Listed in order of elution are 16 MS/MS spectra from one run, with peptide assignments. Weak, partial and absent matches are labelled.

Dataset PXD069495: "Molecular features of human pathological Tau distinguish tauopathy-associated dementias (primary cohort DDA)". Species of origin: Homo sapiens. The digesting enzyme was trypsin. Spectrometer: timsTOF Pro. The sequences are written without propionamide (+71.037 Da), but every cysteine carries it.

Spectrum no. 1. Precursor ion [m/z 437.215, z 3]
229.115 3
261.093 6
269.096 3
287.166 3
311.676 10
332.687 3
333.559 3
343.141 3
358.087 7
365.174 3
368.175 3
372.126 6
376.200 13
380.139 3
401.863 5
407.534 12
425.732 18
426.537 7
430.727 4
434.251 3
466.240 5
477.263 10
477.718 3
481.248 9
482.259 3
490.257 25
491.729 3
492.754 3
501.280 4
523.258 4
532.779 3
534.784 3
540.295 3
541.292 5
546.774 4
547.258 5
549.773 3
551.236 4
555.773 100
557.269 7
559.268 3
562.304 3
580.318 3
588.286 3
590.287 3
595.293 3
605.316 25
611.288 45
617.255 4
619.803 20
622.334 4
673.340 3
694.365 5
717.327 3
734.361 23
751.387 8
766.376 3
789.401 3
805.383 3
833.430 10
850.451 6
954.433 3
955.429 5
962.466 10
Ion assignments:
y4 2+: 311.68
y5: 751.39
y5 2+: 376.20
y6: 850.45
y6 2+: 425.73
y7 2+: 490.26
y8 2+: 555.77
y9 2+: 619.80
y3-NH3: 477.26
y4-NH3: 605.32
y5-NH3: 734.36
y6-NH3: 833.43
y7-NH3: 962.47
y7-H2O 2+: 481.25
y8-H2O 2+: 546.77
y8-NH3 2+: 547.26
y9-NH3 2+: 611.29
b9-H2O 2+: 559.27
internal ME: 261.09
Top hit: AQMEVEQYRR
Conf.: almost certain
Molecular formula: C54H88N18O18S
Matched intensity: 67%
Backbone bonds with an ion: 6 of 9
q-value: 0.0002

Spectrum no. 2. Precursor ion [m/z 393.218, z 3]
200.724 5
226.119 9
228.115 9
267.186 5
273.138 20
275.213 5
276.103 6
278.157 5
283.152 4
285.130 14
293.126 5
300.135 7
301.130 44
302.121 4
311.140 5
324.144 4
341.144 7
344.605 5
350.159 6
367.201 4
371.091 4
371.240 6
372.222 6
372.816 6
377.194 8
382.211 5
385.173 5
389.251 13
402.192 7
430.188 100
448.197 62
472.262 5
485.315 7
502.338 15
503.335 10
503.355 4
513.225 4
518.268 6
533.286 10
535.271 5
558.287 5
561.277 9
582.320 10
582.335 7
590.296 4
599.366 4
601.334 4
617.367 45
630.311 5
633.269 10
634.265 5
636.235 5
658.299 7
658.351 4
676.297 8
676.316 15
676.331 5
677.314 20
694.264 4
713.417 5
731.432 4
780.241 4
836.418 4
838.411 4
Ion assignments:
y2: 275.21
y3: 389.25
y4: 502.34
y5: 617.37
b2: 301.13
b3: 448.20
b4: 561.28
b5: 676.32
y3-H2O: 371.24
y3-NH3: 372.22
y4-NH3: 485.32
y6-NH3: 713.42
b3-H2O: 430.19
b5-H2O: 658.30
a2: 273.14
a4: 533.29
internal YF: 311.14
Top hit: HYFIDLNKK
Conf.: almost certain
Molecular formula: C56H84N14O14
Matched intensity: 57%
Backbone bonds with an ion: 6 of 8
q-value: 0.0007

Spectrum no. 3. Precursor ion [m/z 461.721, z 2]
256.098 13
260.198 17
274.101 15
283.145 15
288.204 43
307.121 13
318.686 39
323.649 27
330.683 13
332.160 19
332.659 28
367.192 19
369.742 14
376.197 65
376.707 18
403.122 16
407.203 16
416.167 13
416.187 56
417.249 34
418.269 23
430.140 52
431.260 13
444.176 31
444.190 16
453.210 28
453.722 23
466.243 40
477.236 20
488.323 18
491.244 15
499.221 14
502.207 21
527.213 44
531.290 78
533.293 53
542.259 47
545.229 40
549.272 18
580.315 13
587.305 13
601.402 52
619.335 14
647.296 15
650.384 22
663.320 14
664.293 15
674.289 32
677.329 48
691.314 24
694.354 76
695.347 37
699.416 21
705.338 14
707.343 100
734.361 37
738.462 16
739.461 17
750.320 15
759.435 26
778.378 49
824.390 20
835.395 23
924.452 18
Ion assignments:
y2: 260.20
y4: 418.27
y5: 533.29
y6: 707.34
y7: 778.38
y8: 835.40
prec-NH3 2+: 453.21
Top hit: SGACDASIK
Conf.: almost certain
Molecular formula: C36H63N11O15S
Matched intensity: 16%
Backbone bonds with an ion: 6 of 8
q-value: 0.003

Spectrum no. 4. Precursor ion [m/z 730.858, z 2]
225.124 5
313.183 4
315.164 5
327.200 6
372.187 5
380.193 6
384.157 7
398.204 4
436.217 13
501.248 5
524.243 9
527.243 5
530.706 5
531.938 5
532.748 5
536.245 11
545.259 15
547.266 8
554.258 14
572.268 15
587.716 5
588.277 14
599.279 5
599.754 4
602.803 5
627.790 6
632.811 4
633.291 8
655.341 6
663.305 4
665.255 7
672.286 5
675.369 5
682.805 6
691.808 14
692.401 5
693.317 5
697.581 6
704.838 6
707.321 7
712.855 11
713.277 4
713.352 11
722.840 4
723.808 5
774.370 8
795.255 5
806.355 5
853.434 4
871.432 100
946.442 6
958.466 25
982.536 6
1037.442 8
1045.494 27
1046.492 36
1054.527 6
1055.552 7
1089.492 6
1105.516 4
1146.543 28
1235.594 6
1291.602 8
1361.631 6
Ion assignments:
y3: 501.25
y4: 588.28
y7: 871.43
y7 2+: 436.22
y8: 958.47
y9: 1045.49
y10: 1146.54
y13: 1361.63
b4: 315.16
b9: 774.37
y7-H2O: 853.43
b5-H2O: 398.20
b7-H2O: 572.27
b12-H2O: 1105.52
Top hit: VAGSTSSPSVSYYR
Conf.: almost certain
Molecular formula: C63H97N17O23
Matched intensity: 42%
Backbone bonds with an ion: 8 of 13
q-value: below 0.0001

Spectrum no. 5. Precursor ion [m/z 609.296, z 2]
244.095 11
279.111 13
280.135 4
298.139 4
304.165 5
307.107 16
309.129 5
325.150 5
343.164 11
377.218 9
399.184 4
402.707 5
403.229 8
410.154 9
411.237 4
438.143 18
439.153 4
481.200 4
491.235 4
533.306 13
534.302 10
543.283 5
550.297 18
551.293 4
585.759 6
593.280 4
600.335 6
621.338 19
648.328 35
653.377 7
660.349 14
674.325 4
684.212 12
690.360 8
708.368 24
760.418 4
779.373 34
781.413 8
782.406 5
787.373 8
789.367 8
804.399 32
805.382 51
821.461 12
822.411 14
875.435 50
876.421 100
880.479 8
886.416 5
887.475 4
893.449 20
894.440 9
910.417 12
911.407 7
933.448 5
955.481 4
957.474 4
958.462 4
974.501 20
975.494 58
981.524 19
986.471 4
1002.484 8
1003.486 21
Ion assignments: none made
Top hit: none found

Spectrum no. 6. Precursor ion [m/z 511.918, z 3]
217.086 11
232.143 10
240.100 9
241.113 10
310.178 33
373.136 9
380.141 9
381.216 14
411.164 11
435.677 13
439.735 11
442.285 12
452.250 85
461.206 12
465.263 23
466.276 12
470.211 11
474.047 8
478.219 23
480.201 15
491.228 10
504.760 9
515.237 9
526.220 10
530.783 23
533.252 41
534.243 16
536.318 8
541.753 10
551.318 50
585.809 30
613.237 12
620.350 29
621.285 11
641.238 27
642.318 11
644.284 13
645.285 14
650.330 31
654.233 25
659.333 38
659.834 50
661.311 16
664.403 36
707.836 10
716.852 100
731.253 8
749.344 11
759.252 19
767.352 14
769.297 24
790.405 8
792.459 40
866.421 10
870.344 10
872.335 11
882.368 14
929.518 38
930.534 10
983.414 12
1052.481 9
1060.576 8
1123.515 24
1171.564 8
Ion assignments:
y2: 310.18
y3: 381.22
y4: 452.25
y5: 551.32
y6: 664.40
y7: 792.46
y8: 929.52
y8 2+: 465.26
y9: 1060.58
y9 2+: 530.78
y11 2+: 659.33
y12 2+: 716.85
b2: 217.09
b7: 870.34
b7 2+: 435.68
b8: 983.41
b9 2+: 541.75
y11-H2O 2+: 650.33
y12-H2O 2+: 707.84
internal N[Deamidated]EQ: 373.14
y11 2+ M+1: 659.83
Top hit: TN[Deamidated]EQMHQLVAAYK
Conf.: almost certain
Molecular formula: C66H104N18O22S
Matched intensity: 51%
Backbone bonds with an ion: 10 of 12
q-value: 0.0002

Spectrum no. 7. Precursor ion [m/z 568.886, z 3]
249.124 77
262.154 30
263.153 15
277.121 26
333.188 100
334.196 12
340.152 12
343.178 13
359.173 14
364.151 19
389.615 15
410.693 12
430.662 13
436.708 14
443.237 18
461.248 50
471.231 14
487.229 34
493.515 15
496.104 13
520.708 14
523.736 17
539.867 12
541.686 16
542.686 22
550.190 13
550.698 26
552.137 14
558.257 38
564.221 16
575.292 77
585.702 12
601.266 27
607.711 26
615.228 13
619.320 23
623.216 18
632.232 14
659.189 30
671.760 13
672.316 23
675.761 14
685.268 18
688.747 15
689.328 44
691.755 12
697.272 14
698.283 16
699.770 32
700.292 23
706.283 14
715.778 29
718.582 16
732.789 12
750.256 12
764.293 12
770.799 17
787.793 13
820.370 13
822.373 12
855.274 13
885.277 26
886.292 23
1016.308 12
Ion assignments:
y2: 262.15
y3: 333.19
y4: 461.25
y5: 575.29
y6: 689.33
y7: 820.37
y7 2+: 410.69
y9 2+: 523.74
b2: 277.12
b3: 364.15
b5: 659.19
b7: 885.28
b8: 1016.31
y4-H2O: 443.24
y5-NH3: 558.26
y6-NH3: 672.32
a2: 249.12
Top hit: FESLEPEMNNQASR and an iron(III) ion in place of three protons (+52.911 Da), position not fixed by the fragments
Conf.: highly likely

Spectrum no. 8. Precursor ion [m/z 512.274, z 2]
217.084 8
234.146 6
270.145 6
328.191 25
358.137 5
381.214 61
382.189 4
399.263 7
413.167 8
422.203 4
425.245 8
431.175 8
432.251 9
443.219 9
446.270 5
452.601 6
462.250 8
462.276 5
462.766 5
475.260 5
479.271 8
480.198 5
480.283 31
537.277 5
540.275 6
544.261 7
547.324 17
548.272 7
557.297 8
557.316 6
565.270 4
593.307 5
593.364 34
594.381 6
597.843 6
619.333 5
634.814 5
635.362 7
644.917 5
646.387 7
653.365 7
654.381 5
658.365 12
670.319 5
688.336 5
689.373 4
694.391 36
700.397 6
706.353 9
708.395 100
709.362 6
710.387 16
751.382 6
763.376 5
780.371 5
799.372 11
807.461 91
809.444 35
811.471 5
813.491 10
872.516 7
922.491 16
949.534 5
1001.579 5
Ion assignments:
y2: 234.15
y3: 381.21
y4: 480.28
y5: 593.36
y6: 708.40
y7: 807.46
y8: 922.49
b2: 217.08
b4: 431.18
b5: 544.26
y4-H2O: 462.28
b4-H2O: 413.17
Top hit: TDVDIVFSK
Conf.: almost certain
Molecular formula: C46H74N10O16
Matched intensity: 47%
Backbone bonds with an ion: 7 of 8
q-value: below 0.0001

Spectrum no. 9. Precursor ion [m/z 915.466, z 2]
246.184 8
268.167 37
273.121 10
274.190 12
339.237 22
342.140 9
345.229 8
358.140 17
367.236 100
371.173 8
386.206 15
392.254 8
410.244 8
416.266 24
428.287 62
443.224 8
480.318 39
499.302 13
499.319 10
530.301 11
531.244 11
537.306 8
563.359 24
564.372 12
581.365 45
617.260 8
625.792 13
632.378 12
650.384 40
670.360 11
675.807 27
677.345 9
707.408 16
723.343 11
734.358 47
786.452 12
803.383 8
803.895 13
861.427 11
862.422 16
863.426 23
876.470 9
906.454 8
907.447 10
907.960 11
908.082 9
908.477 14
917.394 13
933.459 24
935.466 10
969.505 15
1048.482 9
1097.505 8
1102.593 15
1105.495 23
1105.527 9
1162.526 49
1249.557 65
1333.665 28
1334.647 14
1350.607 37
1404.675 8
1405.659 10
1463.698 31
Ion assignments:
y2: 274.19
y3: 345.23
y4: 416.27
y5: 530.30
y6: 677.35
y7: 734.36
y8: 862.42
y9: 933.46
y10: 1048.48
y11: 1105.50
y12: 1162.53
y13: 1249.56
y14: 1350.61
y14 2+: 675.81
y15: 1463.70
b3: 268.17
b4: 367.24
b5: 480.32
b6: 581.37
y7-CH4SO: 670.36
y15-H2O 2+: 723.34
b6-H2O: 563.36
b7-H2O: 650.38
b8-H2O: 707.41
a4: 339.24
prec-H2O 2+: 906.45
Top hit: [Delta:H(2)C(2)]-AIGVLTSGGDAQGM[Oxidation]NAAVR
Conf.: highly likely
Matched intensity: 60%
Backbone bonds with an ion: 15 of 18
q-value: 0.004

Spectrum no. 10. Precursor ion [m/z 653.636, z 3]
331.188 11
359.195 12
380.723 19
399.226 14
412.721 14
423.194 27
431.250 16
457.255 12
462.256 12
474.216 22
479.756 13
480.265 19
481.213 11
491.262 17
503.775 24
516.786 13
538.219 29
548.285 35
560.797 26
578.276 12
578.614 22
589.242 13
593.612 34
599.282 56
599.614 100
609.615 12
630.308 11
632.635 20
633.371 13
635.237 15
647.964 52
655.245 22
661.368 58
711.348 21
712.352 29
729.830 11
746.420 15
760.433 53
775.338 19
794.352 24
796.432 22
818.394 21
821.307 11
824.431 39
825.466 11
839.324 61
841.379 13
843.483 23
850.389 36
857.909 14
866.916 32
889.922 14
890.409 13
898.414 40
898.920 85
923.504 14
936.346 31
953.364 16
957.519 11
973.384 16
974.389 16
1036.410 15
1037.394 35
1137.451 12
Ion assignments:
y3: 423.19
y4: 538.22
y6: 839.32
y7: 953.36
y8: 1036.41
y15 2+: 898.41
y15 3+: 599.28
b8: 923.50
b8 2+: 462.26
b9 2+: 503.78
b10 2+: 560.80
b12 2+: 711.35
y3-CH4SO: 359.20
y5-H2O: 635.24
y6-H2O: 821.31
y7-NH3: 936.35
y14-NH3 2+: 841.38
y15-NH3 2+: 889.92
prec-NH3 3+: 647.96
y15 3+ M+1: 599.61
y15 2+ M+1: 898.92
Top hit: YPIEHGIIT[Dehydrated]NWDDM[Oxidation]EK
Conf.: about even

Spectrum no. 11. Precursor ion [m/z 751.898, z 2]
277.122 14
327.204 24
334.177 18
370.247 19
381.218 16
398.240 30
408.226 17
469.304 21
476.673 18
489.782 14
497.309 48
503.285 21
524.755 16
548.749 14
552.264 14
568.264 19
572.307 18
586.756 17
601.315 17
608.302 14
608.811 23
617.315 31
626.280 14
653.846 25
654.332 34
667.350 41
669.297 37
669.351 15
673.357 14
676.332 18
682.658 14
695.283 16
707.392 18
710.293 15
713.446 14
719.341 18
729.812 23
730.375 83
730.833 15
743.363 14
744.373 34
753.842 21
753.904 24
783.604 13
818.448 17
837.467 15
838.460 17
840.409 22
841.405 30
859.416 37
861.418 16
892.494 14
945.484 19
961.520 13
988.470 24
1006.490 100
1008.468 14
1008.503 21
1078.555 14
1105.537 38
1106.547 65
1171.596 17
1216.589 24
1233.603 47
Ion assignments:
y5: 503.29
y6: 572.31
y7: 673.36
y8: 730.38
y9: 859.42
y10: 1006.49
y12: 1233.60
y12 2+: 617.32
b4: 398.24
b5: 497.31
y9-H2O: 841.41
y10-H2O: 988.47
y12-NH3: 1216.59
y12-H2O 2+: 608.30
b4-NH3: 381.22
a4: 370.25
internal VVQ: 327.20
Top hit: AVVQVFEGTS[Dehydrated]GIDAK
Conf.: more likely than not
Other candidates: AVVQVFEGT[Dehydrated]SGIDAK (less likely)
The site of the modification is ambiguous.

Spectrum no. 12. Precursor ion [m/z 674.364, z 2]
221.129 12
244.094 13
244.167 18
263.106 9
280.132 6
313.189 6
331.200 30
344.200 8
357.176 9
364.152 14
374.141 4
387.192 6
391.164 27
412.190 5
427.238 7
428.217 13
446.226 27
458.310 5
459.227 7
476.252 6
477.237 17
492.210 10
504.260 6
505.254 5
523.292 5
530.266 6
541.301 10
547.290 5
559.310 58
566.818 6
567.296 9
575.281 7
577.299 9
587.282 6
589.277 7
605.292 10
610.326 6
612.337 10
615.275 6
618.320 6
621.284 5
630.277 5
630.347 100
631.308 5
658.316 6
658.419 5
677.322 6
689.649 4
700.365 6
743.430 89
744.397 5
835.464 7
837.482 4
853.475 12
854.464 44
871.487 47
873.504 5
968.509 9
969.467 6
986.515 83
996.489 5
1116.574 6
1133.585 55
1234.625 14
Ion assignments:
y2: 244.17
y3: 331.20
y4: 446.23
y5: 559.31
y6: 630.35
y7: 743.43
y8: 871.49
y9: 986.52
y10: 1133.59
y10 2+: 567.30
y11: 1234.63
b4: 477.24
b5: 605.29
y3-H2O: 313.19
y4-H2O: 428.22
y5-H2O: 541.30
y6-H2O: 612.34
y8-H2O: 853.48
y8-NH3: 854.46
y8-H2O 2+: 427.24
y9-H2O: 968.51
y10-NH3: 1116.57
b3-H2O: 344.20
b4-H2O: 459.23
b5-H2O: 587.28
b6-H2O: 700.37
a5: 577.30
internal DQ: 244.09
internal DQL: 357.18
internal TFD: 364.15
internal FDQ: 391.16
internal TFDQ: 492.21
Top hit: LTFDQLALDSPK
Conf.: almost certain
Molecular formula: C61H98N14O20
Matched intensity: 81%
Backbone bonds with an ion: 10 of 11
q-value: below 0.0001

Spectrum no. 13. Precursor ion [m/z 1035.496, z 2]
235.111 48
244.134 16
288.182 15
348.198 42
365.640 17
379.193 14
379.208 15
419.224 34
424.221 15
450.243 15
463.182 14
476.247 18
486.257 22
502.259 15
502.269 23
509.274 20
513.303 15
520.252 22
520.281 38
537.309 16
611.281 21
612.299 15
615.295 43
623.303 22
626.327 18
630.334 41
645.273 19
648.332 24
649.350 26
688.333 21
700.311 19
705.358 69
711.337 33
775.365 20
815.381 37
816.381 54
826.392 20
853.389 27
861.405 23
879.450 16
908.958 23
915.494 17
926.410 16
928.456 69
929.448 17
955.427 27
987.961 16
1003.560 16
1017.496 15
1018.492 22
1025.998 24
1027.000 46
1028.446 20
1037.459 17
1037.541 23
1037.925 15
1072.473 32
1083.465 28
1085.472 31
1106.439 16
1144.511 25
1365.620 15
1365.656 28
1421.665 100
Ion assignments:
y4: 623.30
y6: 853.39
y8: 1083.47
y12: 1421.67
y12 2+: 711.34
y13 2+: 775.37
y15 2+: 861.41
b2: 235.11
b3: 348.20
b4: 419.22
b5: 520.28
b6: 648.33
b7: 705.36
b9: 915.49
y16-H2O 2+: 908.96
b5-H2O: 502.27
b6-H2O: 630.33
b7-NH3: 688.33
prec-H2O 2+: 1026.00
Top hit: AYIATQGPLAETTEDFWR via the M+1 peak
Conf.: about even

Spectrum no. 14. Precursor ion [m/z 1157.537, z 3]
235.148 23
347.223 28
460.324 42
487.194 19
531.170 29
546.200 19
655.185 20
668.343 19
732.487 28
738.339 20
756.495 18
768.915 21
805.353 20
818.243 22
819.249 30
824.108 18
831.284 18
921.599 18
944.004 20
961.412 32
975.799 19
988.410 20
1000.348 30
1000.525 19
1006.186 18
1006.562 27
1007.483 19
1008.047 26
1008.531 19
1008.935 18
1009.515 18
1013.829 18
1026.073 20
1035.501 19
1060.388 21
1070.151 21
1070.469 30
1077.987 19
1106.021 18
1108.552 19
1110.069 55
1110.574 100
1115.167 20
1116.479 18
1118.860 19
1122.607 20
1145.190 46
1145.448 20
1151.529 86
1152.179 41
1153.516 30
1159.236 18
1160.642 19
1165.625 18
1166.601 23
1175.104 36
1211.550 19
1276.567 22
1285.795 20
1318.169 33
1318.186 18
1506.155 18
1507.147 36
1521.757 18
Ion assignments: none made
Top hit: none found

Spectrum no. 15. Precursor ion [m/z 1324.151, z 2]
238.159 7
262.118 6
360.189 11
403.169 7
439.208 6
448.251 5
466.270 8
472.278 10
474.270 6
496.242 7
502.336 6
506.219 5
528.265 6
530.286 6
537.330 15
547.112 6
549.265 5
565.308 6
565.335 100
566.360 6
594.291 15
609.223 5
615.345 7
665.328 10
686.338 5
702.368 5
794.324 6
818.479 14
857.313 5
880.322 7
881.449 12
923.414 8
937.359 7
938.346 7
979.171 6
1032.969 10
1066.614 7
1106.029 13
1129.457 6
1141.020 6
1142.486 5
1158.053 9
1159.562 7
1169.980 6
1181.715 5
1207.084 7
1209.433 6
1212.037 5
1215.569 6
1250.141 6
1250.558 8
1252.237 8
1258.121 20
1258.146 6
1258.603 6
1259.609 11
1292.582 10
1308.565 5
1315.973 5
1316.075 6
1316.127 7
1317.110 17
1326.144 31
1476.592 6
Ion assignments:
y3: 360.19
y5: 594.29
y6: 665.33
y8: 923.41
b5: 466.27
b6: 565.34
b9: 818.48
Top hit: TVPPAVPGVTFLSGGQSEEEASFNLN
Conf.: highly likely
Molecular formula: C117H179N29O41
Matched intensity: 27%
Backbone bonds with an ion: 7 of 25
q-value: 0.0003

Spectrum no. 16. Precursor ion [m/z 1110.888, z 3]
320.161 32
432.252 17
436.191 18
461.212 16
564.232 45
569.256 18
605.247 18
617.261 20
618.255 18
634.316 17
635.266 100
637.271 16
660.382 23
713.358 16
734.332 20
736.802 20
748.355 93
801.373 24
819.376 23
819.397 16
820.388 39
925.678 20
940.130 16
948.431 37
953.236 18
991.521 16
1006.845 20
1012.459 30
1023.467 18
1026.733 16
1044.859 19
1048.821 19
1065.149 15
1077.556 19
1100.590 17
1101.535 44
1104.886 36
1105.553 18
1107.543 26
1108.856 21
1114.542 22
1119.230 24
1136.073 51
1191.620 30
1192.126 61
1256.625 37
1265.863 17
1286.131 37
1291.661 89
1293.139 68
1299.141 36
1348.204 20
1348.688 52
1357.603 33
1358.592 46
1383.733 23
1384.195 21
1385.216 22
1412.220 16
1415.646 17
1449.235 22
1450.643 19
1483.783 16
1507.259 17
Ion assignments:
y5: 660.38
y18 2+: 1077.56
y20 2+: 1191.62
y22 2+: 1291.66
y23 2+: 1348.20
y24 2+: 1383.73
b3: 320.16
b5: 564.23
b6: 635.27
b7: 748.36
b8: 819.40
b9: 948.43
b6-H2O: 617.26
b8-H2O: 801.37
prec-NH3 3+: 1104.89
y20 2+ M+1: 1192.13
Top hit: TAFDEAIAELDTLNEESYKDSTLIMQLLR via the M+1 peak
Conf.: more likely than not
Other candidates: TAFDEAIAELDTLN[Deamidated]EESYKDSTLIMQLLR (less likely)